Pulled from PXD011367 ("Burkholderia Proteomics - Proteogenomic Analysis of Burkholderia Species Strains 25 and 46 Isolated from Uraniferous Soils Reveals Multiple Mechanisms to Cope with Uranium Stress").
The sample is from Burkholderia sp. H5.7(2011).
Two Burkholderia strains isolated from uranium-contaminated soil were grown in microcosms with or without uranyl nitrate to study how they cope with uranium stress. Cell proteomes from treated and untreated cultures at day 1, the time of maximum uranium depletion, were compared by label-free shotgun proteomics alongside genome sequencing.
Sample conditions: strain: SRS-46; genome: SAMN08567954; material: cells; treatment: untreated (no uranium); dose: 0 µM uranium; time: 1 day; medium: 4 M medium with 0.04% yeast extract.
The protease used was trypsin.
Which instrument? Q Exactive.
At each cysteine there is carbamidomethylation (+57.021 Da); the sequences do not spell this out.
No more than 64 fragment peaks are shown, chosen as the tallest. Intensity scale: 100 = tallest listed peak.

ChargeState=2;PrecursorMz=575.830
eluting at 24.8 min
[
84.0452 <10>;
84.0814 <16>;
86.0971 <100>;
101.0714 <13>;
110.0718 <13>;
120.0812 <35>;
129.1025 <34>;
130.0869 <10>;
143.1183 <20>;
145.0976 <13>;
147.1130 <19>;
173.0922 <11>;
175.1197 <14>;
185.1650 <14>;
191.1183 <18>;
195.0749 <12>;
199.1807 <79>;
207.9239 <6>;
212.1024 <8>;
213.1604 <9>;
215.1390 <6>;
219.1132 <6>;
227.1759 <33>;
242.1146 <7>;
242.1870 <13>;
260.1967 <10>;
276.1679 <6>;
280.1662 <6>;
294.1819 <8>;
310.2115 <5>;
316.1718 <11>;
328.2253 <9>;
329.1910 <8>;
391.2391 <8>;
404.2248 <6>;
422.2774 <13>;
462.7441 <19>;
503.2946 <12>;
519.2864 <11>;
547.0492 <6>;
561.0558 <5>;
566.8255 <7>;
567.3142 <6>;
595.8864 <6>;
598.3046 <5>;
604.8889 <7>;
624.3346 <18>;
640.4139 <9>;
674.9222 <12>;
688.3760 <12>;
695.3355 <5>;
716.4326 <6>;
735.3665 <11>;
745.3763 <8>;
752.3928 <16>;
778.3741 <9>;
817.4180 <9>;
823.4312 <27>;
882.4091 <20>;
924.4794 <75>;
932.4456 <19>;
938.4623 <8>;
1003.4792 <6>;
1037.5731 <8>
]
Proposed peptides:
* LLTTQGDKFK, high
Mods: none
Chemical formula: C52H87N13O16
Monoisotopic mass: 1149.6394 Da
Backbone bonds with an ion: 6 of 9
Fragment matches: 147.11 (y1) | 294.18 (y2) | 422.28 (y3) | 823.43 (y7) | 924.48 (y8) | 462.74 (y8²⁺) | 1037.57 (y9) | 519.29 (y9²⁺) | 227.18 (b2) | 328.23 (b3) | 129.10 (y1-H2O) | 130.09 (y1-NH3) | 310.21 (b3-H2O) | 199.18 (a2) | 566.83 (p-H2O²⁺) | 567.31 (p-NH3²⁺) | 215.14 (internal-LT) | 84.05 (imm. Q-NH3) | 84.08 (imm. K-NH3) | 86.10 (imm. L/I) | 101.07 (imm. Q) | 120.08 (imm. F)